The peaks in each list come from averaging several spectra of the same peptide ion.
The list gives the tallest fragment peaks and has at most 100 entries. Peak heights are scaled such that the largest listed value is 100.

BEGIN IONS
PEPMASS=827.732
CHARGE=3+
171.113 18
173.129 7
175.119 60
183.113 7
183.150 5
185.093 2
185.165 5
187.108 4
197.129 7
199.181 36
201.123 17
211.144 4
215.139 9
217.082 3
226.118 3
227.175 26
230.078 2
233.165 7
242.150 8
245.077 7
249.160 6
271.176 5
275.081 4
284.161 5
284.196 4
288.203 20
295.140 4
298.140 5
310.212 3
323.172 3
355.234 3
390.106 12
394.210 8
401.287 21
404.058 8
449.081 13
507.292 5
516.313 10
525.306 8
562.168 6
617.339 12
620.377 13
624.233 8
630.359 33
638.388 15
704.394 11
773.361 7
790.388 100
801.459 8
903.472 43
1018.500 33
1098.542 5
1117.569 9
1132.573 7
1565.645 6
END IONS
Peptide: LIAGPSVYICDECVDLC[+57.0215]NDIIR
Confidence: confident
Mods: carbamidomethylation on C17; Formula: C106H173N27O35S3; Cleavages seen: 14 of 21; Protein: ATP-dependent Clp protease ATP-binding subunit ClpX (clpX, P0A6H1); Location: 28-49; Protein's organism: Escherichia coli; Order taken from the database: A3-G4, P5-V7, I9-D11, E12-C13
Peak identities: y6 790.39; y1 175.12; y7 903.47; a2 199.18; y8 1018.50; y5 630.36; b2 227.18; y3 401.29; y2 288.20; b7 638.39; b7-H2O 620.38; int(C[+57.0215]ND) 390.11; y4 516.31; y9 1117.57; b8 801.46; int(IAG) 242.15; int(DE) 245.08; y6-NH3 773.36; b11 1132.57; int(PSV) 284.16; y2-NH3 271.18; int(SV) 187.11; int(C[+57.0215]N) 275.08; int(DE-CO) 217.08; b4 355.23; int(AGP) 226.12; int(ND) 230.08; int(PS) 185.09

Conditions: This sample is of Escherichia coli origin. Fragmentation was done with HCD.